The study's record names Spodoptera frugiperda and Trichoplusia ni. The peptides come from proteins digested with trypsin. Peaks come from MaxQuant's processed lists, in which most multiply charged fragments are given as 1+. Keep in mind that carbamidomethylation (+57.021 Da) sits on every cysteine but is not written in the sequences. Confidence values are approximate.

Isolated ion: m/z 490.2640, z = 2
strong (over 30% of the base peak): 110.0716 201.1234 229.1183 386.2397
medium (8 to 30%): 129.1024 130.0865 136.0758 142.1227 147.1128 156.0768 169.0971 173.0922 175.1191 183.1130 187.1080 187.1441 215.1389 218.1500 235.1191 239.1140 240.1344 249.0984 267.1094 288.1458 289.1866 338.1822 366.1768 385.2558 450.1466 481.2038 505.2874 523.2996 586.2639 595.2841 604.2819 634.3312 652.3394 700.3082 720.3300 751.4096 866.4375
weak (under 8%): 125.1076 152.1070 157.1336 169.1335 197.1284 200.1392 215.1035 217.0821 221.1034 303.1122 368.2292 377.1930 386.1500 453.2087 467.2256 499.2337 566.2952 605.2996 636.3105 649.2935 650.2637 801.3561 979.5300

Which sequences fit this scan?
LDVEHPAAK
Chance of being right: 99%

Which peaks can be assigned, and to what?
ion	m/z
y4	386.2397
Imm-H	110.0716
a2	201.1234
b2	229.1183
y8	866.4375
y1-H2O	129.1024
y7	751.4096
y5	523.2996
y6	652.3394
y1	147.1128
y2	218.1500
y1-NH3	130.0865
DVEH internal	481.2038
DV-CO internal	187.1080
EH internal	267.1094
VEH internal	366.1768
HP internal	235.1191
PAA internal	240.1344
y3	289.1866
y6-H2O	634.3312
PA internal	169.0971
EH-H2O internal	249.0984
EH-CO internal	239.1140
y4-H2O	368.2292
y2-H2O	200.1392
HPAA internal	377.1930
DV internal	215.1035

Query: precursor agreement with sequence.
m/z calculated: 490.2640. Resulting error: 0.0 ppm.

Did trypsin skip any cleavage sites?
No missed sites.

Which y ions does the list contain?
y1, y2, y3, y4, y5, y6, y7 and y8.

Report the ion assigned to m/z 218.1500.
m/z: 218.1500 | Ion: y2 | Description: the last 2 residues (AK), charge 1+